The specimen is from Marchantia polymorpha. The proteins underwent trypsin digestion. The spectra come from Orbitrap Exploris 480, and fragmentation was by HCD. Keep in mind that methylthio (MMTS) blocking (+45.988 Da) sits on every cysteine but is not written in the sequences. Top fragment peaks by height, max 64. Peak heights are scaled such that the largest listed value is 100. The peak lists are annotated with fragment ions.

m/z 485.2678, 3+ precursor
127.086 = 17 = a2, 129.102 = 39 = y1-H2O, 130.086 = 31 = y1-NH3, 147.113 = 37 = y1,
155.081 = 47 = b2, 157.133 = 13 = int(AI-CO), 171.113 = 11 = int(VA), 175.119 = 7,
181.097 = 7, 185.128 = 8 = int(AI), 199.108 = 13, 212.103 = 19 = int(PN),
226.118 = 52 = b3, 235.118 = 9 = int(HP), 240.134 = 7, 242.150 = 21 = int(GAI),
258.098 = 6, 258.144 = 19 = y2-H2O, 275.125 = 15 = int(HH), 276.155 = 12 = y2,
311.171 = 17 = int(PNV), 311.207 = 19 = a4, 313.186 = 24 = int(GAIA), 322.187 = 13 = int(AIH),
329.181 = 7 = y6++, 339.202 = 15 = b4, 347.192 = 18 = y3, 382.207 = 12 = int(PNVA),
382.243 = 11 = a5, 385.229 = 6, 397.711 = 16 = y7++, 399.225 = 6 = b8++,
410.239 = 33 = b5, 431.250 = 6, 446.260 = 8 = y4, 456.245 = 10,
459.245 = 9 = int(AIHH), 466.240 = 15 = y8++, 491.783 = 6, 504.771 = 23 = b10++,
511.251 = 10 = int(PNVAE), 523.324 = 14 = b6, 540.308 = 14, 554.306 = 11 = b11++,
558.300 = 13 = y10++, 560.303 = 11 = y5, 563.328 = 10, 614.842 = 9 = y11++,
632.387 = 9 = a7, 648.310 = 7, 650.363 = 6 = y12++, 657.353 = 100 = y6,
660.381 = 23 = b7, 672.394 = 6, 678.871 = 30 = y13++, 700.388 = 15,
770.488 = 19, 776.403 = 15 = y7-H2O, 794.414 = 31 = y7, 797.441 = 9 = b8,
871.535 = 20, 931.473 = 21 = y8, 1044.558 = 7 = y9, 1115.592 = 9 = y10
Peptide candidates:
* PGAIAIHHPNVAEK - 99%
Modified residues: none
Chemical formula: C65H104N20O18
Calculated monoisotopic mass: 1452.7837 Da
Mass error: -1.5 ppm
Intensity explained: 85%
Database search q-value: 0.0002
Source protein: Protease 1 (P15636)
Protein's organism: Achromobacter lyticus
Termini: one end was not made by the enzyme
Order not fixed by the main ion series: none